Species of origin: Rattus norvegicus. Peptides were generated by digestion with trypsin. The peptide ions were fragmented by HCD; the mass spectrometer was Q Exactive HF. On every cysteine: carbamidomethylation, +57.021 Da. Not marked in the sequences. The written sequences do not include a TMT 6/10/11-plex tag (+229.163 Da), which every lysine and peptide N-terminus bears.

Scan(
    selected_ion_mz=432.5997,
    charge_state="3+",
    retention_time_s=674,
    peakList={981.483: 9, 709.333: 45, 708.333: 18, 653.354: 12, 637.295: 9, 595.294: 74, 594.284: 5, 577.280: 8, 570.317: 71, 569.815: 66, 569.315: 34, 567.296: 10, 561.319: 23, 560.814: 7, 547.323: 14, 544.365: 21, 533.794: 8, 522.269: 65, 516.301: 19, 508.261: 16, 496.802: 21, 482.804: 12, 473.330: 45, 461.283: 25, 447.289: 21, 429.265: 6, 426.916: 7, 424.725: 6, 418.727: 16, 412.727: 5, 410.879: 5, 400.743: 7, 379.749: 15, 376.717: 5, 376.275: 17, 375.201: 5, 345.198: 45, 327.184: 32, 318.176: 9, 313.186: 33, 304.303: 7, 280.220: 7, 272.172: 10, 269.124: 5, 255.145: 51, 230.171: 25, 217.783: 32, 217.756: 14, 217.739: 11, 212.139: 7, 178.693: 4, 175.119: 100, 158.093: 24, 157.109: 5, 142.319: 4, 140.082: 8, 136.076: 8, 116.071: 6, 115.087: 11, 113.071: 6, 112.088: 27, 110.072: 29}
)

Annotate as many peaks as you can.
110.072 imm(H); 230.171 whole tag; 318.176 b4-H2O 2+; 327.184 b4 2+; 376.275 y1; 376.717 b5 2+; 426.916 parent-NH3 3+; 429.265 b2; 473.330 y2; 516.301 b3; 544.365 y3; 653.354 b4

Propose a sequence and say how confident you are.
QASHVAPK 0.99

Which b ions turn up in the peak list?
b2, b3, b4 and b5.

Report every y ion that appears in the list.
y1, y2 and y3.

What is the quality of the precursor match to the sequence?
Referenced to the computed m/z of 432.5994, the error is +0.7 ppm.

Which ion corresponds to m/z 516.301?
Assignment for m/z 516.301: b3, i.e. the first 3 residues (QAS), charge 1+.